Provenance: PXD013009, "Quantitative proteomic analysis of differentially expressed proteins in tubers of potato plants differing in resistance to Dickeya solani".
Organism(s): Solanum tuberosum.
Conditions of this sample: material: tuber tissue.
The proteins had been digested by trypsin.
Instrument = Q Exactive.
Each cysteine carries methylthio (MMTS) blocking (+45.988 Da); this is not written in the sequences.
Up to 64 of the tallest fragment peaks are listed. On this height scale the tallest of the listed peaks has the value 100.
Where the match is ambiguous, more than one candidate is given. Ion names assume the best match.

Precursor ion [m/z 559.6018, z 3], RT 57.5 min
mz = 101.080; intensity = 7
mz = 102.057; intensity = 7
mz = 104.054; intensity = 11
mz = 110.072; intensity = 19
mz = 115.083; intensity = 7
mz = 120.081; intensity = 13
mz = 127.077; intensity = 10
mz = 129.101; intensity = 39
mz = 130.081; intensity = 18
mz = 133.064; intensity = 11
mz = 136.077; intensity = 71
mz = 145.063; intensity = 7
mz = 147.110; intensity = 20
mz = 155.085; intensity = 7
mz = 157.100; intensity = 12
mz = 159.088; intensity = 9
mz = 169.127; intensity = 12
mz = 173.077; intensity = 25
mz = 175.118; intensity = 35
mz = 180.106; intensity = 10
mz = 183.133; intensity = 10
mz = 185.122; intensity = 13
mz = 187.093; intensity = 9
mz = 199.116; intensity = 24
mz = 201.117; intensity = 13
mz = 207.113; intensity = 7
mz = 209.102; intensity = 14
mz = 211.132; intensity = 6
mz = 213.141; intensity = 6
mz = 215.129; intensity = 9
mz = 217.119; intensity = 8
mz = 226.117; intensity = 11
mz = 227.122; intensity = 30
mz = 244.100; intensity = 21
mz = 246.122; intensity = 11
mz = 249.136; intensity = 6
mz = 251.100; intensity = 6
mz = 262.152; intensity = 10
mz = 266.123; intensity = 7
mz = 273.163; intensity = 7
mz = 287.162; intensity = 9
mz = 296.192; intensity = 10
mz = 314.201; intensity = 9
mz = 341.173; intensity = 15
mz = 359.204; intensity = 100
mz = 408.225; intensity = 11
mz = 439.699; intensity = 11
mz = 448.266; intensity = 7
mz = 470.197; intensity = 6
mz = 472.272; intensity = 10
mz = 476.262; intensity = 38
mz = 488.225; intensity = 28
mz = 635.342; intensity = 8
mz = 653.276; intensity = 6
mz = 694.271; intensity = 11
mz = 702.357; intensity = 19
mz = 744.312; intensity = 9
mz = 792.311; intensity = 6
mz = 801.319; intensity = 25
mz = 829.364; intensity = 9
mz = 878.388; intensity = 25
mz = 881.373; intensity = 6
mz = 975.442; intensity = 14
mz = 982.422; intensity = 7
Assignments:
110.072 → immonium H
120.081 → immonium F
129.101 → y1-H2O
147.110 → y1
209.102 → b2
266.123 → b3
287.162 → b6++
439.699 → y7++
448.266 → a5
476.262 → b5
488.225 → y8++
653.276 → y5
702.357 → b7
878.388 → y7
975.442 → y8
Likeliest peptide: AHGPLPEPPQDEFDK
Certainty: very high, 99%
Elemental formula: C75H109N19O25
Monoisotopic mass: 1675.7842 Da
Precursor mass error: -0.4 ppm
Intensity explained: 28%
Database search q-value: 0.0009
Neutral mass: 1675.784 Da